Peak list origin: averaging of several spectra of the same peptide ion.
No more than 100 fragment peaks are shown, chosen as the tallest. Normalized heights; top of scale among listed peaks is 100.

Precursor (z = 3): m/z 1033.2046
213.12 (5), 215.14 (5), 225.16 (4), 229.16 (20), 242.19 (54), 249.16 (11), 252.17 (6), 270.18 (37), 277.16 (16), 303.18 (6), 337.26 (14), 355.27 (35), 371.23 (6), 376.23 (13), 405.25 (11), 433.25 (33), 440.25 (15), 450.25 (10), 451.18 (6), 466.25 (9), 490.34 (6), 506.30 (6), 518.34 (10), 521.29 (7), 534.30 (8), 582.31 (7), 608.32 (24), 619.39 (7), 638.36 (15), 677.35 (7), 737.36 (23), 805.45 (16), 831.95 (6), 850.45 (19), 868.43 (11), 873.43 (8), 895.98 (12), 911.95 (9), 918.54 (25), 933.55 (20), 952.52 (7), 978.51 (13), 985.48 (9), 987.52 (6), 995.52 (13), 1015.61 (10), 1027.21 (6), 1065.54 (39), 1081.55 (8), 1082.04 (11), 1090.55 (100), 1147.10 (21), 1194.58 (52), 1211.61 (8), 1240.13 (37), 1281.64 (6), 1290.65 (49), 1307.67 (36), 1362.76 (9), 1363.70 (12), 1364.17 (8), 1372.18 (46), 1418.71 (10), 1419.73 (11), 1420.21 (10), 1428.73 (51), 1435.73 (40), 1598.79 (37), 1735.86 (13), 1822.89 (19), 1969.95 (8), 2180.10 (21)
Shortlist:
1. IKLYTGEIPLFSHYQIESQIESAFQR 0.99
Mods: none
Calculated monoisotopic mass: 3096.5920 Da
Matched intensity: 80%
Order not shown by the fragments: P9-L10, Q25-R26
Labelled peaks: 225.16 b2-17; 242.19 b2; 249.16 internal LY-28; 277.16 internal LY; 303.18 y2; 337.26 b3-18; 355.27 b3; 405.25 internal KLY; 450.25 y3; 451.18 internal YTGE; 490.34 a4; 506.30 internal KLYT; 518.34 b4; 521.29 y4; 582.31 internal PLFSH; 608.32 y5; 619.39 b5; 737.36 y6; 805.45 b7; 831.95 b14(2+); 850.45 y7; 868.43 y14(2+); 895.98 b15(2+); 911.95 y15(2+); 918.54 b8; 952.52 b16(2+); 978.51 y8; 985.48 y16(2+); 995.52 y25(3+); 1027.21 parent-18(3+); 1065.54 y9; 1081.55 y18-18(2+); 1082.04 y18-17(2+); 1090.55 y18(2+); 1147.10 y19(2+); 1194.58 y10; 1211.61 y20(2+); 1240.13 y21(2+); 1281.64 y22-18(2+); 1290.65 y22(2+); 1307.67 y11; 1372.18 y23(2+); 1418.71 y12-17; 1419.73 y12-17 iso1; 1420.21 y24-17(2+); 1428.73 y24(2+); 1435.73 y12; 1598.79 y13; 1735.86 y14; 1822.89 y15; 1969.95 y16; 2180.10 y18

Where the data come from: The sample was taken from Escherichia coli. The spectra were recorded with HCD fragmentation.